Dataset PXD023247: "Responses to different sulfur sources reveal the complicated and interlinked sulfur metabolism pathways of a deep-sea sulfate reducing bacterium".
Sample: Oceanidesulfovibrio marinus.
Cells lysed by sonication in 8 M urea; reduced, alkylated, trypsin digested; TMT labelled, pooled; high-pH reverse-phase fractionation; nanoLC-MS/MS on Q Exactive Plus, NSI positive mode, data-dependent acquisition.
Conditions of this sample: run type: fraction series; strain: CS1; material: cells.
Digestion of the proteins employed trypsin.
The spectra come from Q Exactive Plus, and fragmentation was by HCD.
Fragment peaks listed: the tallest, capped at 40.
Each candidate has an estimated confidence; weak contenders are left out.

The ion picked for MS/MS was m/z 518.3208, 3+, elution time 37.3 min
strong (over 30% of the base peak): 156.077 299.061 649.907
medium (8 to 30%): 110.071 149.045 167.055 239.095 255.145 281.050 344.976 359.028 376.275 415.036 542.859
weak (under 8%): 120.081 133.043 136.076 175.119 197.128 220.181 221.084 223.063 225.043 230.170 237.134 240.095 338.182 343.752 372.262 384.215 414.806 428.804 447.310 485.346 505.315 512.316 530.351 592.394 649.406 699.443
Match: (+229.16)-K(+229.16)VGLLDVDVH [99%]
Elemental formula: C65[13C]8H123N15[15N]2O19; Calculated monoisotopic mass: 1551.9390 Da; Mass error: +1.0 ppm; Bond coverage: 8 of 9; From protein: Iron-sulfur cluster carrier protein (DQK91_17290, A0A6P1ZEL3); Protein positions: 68-77; Protein's organism: Oceanidesulfovibrio marinus
Marked peaks: 110.071 [immonium H] | 156.077 [y_1] | 230.170 [cleaved tag] | 237.134 [y_2-18] | 255.145 [y_2] | 343.752 [b_2^2] | 372.262 [b_3^2] | 428.804 [b_4^2] | 485.346 [b_5^2] | 512.316 [prec-18^3] | 542.859 [b_6^2] | 592.394 [b_7^2] | 649.907 [b_8^2] | 699.443 [b_9^2]